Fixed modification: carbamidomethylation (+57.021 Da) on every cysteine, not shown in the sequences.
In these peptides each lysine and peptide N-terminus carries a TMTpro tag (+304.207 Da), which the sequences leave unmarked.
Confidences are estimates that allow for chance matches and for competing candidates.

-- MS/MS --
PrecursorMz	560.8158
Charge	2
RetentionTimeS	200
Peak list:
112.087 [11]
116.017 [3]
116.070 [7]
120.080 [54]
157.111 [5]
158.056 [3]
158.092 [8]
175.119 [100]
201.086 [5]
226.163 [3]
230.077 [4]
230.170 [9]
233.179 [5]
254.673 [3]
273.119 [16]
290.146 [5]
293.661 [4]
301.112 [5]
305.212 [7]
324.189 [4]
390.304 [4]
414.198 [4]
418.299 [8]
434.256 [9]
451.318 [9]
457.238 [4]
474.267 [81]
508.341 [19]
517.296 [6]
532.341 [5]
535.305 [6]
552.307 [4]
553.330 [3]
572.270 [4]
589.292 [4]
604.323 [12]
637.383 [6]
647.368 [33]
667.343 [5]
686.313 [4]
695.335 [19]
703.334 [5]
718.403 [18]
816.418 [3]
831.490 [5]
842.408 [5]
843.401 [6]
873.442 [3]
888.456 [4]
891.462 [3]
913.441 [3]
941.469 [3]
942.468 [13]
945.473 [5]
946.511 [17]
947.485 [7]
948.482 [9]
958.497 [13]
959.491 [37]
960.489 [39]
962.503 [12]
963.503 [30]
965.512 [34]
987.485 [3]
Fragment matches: 175.119 y1; 474.267 y4; 647.368 b3; 718.403 b4; 946.511 b6; 273.119 y2-NH3; 112.087 imm R-NH3; 158.092 y1-NH3; 418.299 b1; 305.212 whole tag; 301.112 internal NDA; 532.341 b2; 831.490 b5; 290.146 y2; 703.334 y6; 457.238 y4-NH3; 589.292 y5; 686.313 y6-NH3; 552.307 parent-NH3++; 390.304 a1; 230.077 internal ND; 414.198 internal NDAL; 572.270 y5-NH3
Rank 1: LNDALDR
Probability: 0.99
Formula: C41[13C]7H82N12[15N]2O16 | Matched intensity: 45% | Observed mass: 1119.617 Da | Residues whose order the peaks leave open: none
Likely also present: ETCFAEEGK [z=3] - 451.318 y1; 508.341 y2; 535.305 b2; 637.383 y3; 695.335 b3; 842.408 b4; 913.441 b5

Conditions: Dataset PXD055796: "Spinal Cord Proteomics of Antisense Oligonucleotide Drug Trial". The biological material was derived from Homo sapiens. Recorded for this sample: run type: fraction series; material: spinal cord tissue; extract: high-pH reversed-phase peptide fraction; fraction: 55. The enzyme used for digestion was trypsin. Instrument: Orbitrap Astral (fragmentation by HCD).